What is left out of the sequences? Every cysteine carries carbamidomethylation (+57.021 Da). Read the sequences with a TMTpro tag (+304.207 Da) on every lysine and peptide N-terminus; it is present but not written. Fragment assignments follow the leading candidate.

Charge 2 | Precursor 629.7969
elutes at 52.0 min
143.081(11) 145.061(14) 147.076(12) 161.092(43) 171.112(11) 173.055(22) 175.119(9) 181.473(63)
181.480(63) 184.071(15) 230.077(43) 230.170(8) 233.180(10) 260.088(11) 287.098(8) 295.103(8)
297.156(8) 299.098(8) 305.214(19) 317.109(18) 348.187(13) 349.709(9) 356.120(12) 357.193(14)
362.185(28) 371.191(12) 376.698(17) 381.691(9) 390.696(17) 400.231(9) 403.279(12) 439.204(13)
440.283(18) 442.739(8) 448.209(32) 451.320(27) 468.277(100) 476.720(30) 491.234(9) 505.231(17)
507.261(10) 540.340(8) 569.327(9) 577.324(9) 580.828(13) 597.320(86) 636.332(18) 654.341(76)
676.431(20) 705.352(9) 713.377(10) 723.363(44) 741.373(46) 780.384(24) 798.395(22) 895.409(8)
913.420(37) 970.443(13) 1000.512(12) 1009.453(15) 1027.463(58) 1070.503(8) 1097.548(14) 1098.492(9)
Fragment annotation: 161.092 -> y2 +AA | 468.277 -> b1 +Y | 597.320 -> b2 +E | 654.341 -> b3 +G | 741.373 -> b4 +S | 798.395 -> b5 +G | 913.420 -> b6 +D | 970.443 -> b7 +G | 1027.463 -> b8 +G | 1098.492 -> b9 +A | 143.081 -> y2-H2O | 636.332 -> b3-H2O | 723.363 -> b4-H2O | 780.384 -> b5-H2O | 895.409 -> b6-H2O | 1009.453 -> b8-H2O | 440.283 -> a1 | 569.327 -> a2 | 713.377 -> a4 | 1070.503 -> a9 | 145.061 -> int. GS | 173.055 -> int. GD | 230.077 -> int. GDG | 260.088 -> int. SGD | 287.098 -> int. GDGG | 317.109 -> int. GSGD | 305.214 -> tag ion
Best match: YEGSGDGGAAA, probability 0.99
Mods: only the fixed ones; Molecular formula: C46[13C]7H80N12[15N]2O21; Monoisotopic mass: 1257.5798 Da; Precursor error: -0.4 ppm; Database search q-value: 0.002; Source protein: Fructose-bisphosphate aldolase C (Aldoc, P05063); Location: 343-353; Cleavage: one end was not made by the enzyme; Residues the ladder does not order: none

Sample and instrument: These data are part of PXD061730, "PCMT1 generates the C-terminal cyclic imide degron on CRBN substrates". Species listed for the study: Homo sapiens and Mus musculus. Recorded for this sample: run type: fraction series; material: hippocampus; tmt channels: wild type and Crbn knockout mice (4 each); fraction: 4. Protease: trypsin. Acquired on Orbitrap Eclipse with HCD.